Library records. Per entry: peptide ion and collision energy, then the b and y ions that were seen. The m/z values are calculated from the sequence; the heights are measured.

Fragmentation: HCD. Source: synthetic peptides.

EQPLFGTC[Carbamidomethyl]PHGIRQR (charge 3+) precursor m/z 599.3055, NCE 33
(175.119,4) (y1)
(258.108,9) (b2)
(303.178,1) (y2)
(355.161,1) (b3)
(383.725,1) (y6²⁺)
(432.252,3) (y7²⁺)
(468.245,1) (b4)
(512.267,3) (y8²⁺)
(562.791,4) (y9²⁺)
(591.301,37) (y10²⁺)
(629.384,1) (y5)
(664.836,70) (y11²⁺)
(721.378,23) (y12²⁺)
(769.904,100) (y13²⁺)
(863.496,1) (y7)

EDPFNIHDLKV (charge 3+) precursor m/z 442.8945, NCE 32
(118.086,55) (y1)
(245.077,33) (b2)
(246.181,87) (y2)
(306.179,26) (y5²⁺)
(359.265,56) (y3)
(362.721,15) (y6²⁺)
(419.743,31) (y7²⁺)
(474.292,50) (y4)
(493.277,100) (y8²⁺)
(541.803,70) (y9²⁺)
(611.351,89) (y5)
(838.478,62) (y7)
(985.547,42) (y8)

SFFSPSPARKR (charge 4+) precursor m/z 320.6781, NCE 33
(175.119,49) (y1)
(235.108,49) (b2)
(265.680,7) (y4²⁺)
(303.214,14) (y2)
(314.206,100) (y5²⁺)
(357.722,24) (y6²⁺)
(382.176,12) (b3)
(406.248,19) (y7²⁺)
(449.764,8) (y8²⁺)
(469.208,6) (b4)
(627.405,7) (y5)
(714.437,3) (y6)

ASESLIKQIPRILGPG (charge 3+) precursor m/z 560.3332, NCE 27
(159.076,8) (b2)
(173.092,34) (y2)
(230.114,16) (y3)
(288.119,1) (b3)
(343.198,1) (y4)
(355.221,9) (y7²⁺)
(375.151,2) (b4)
(411.763,1) (y8²⁺)
(429.240,7) (b8²⁺)
(456.282,1) (y5)
(485.782,1) (b9²⁺)
(488.235,5) (b5)
(539.840,5) (y10²⁺)
(596.382,5) (y11²⁺)
(601.319,6) (b6)
(612.359,5) (b11²⁺)
(652.924,3) (y12²⁺)
(668.901,7) (b12²⁺)
(696.440,18) (y13²⁺)
(709.436,75) (y7)
(725.443,23) (b13²⁺)
(729.414,5) (b7)
(753.954,100) (b14²⁺)
(760.962,26) (y14²⁺)
(804.478,17) (y15²⁺)
(822.520,4) (y8)
(857.473,20) (b8)
(950.578,4) (y9)
(970.557,3) (b9)
(1078.673,1) (y10)

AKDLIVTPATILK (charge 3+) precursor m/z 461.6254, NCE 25
(147.113,5) (y1)
(187.144,1) (y3²⁺)
(200.139,4) (b2)
(214.629,1) (b4²⁺)
(237.668,1) (y4²⁺)
(260.197,4) (y2)
(271.171,2) (b5²⁺)
(273.186,1) (y5²⁺)
(315.166,5) (b3)
(320.705,4) (b6²⁺)
(321.713,100) (y6²⁺)
(371.229,18) (b7²⁺)
(372.237,25) (y7²⁺)
(373.281,3) (y3)
(419.755,1) (b8²⁺)
(421.771,1) (y8²⁺)
(428.250,10) (b4)
(455.274,1) (b9²⁺)
(474.329,8) (y4)
(478.313,2) (y9²⁺)
(505.798,1) (b10²⁺)
(541.334,37) (b5)
(545.366,10) (y5)
(640.403,32) (b6)
(642.419,98) (y6)
(656.416,1) (y12²⁺)
(741.451,6) (b7)
(743.466,21) (y7)
(842.535,4) (y8)
(955.619,1) (y9)
(1010.588,1) (b10)
(1123.672,1) (b11)

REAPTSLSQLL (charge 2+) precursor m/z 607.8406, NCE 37
(132.102,27) (y1)
(245.186,22) (y2)
(286.151,4) (b2)
(321.664,1) (b6²⁺)
(357.188,12) (b3)
(378.206,3) (b7²⁺)
(421.722,13) (b8²⁺)
(454.241,2) (b4)
(485.751,4) (b9²⁺)
(542.293,5) (b10²⁺)
(555.289,23) (b5)
(642.321,79) (b6)
(755.405,44) (b7)
(842.437,29) (b8)
(970.495,100) (b9)
(1083.579,6) (b10)

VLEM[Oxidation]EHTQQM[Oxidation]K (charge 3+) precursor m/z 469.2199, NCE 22
(147.113,1) (y1)
(213.160,17) (b2)
(294.148,1) (y2)
(326.160,1) (y5²⁺)
(342.202,1) (b3)
(378.173,1) (b6²⁺)
(394.690,1) (y6²⁺)
(422.207,1) (y3)
(459.211,1) (y7²⁺)
(489.238,1) (b4)
(532.729,6) (y8²⁺)
(550.265,1) (y4)
(556.756,2) (b9²⁺)
(597.250,100) (y9²⁺)
(651.313,1) (y5)
(653.792,52) (y10²⁺)
(788.372,1) (y6)
(917.415,1) (y7)

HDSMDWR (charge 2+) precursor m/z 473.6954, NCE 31
(175.119,21) (y1)
(253.093,40) (b2)
(340.125,3) (b3)
(361.198,100) (y2)
(471.166,2) (b4)
(586.193,24) (b5)
(694.298,28) (y5)
(809.325,38) (y6)

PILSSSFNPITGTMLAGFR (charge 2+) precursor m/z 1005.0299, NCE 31
(175.119,10) (y1)
(211.144,50) (b2)
(324.228,18) (b3)
(379.209,11) (y3)
(411.260,11) (b4)
(450.246,7) (y4)
(563.330,8) (y5)
(694.370,7) (y6)
(846.436,16) (b8)
(852.440,19) (y8)
(943.488,5) (b9)
(953.487,24) (y9)
(1066.571,8) (y10)
(1163.624,100) (y11)
(1277.667,39) (y12)
(1424.735,15) (y13)
(1511.767,18) (y14)
(1598.800,12) (y15)
(1685.832,16) (y16)

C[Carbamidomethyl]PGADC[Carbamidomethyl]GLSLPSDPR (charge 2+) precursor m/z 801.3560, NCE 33
(175.119,16) (y1)
(258.091,3) (b2)
(272.172,100) (y2)
(315.112,9) (b3)
(386.149,4) (b4)
(386.203,1) (y7²⁺)
(501.176,4) (b5)
(571.283,10) (y5)
(684.367,1) (y6)
(771.400,7) (y7)
(831.312,1) (b8)
(941.505,4) (y9)
(1031.428,3) (b10)
(1101.536,3) (y10)
(1216.563,3) (y11)
(1330.540,1) (b13)
(1344.621,2) (y13)